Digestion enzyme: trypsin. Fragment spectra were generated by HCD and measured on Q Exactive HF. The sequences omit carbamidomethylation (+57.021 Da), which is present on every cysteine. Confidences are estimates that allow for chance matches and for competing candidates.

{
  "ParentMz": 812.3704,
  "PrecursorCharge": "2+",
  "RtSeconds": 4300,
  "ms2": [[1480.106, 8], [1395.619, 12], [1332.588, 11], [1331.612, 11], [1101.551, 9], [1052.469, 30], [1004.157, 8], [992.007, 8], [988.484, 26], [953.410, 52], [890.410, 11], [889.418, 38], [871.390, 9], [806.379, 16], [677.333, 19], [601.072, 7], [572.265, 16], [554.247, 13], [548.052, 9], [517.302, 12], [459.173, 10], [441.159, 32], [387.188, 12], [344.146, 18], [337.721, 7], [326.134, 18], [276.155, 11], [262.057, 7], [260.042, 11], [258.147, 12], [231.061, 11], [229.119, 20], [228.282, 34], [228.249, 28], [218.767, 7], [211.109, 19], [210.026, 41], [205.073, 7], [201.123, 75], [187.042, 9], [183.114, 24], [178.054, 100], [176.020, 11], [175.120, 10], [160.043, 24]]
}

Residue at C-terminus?
Lysine (K).

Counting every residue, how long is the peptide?
Its length is 13 residues.

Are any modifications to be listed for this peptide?
Reportable modification: yes; oxidation on M7.

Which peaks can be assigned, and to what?
276.16 y2, 517.30 y4, 677.33 y5, 806.38 y6, 953.41 y7, 1052.47 y8, 1395.62 y11, 229.12 b2, 344.15 b3, 459.17 b4, 572.27 b5, 258.15 y2-H2O, 387.19 y3-NH3, 889.42 y7-CH4SO, 988.48 y8-CH4SO, 1331.61 y11-CH4SO, 211.11 b2-H2O, 326.13 b3-H2O, 441.16 b4-H2O, 554.25 b5-H2O, 201.12 a2, 231.06 int DD

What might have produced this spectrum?
EVDDLVM(ox)ECLQEK, very strong

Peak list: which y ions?
y2, y4, y5, y6, y7, y8 and y11.

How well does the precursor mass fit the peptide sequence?
Theoretical m/z = 812.3657, thus error = +5.8 ppm.

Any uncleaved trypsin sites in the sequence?
None present.

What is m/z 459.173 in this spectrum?
What appears at m/z 459.173 is b4, namely the first 4 residues (EVDD), charge 1+.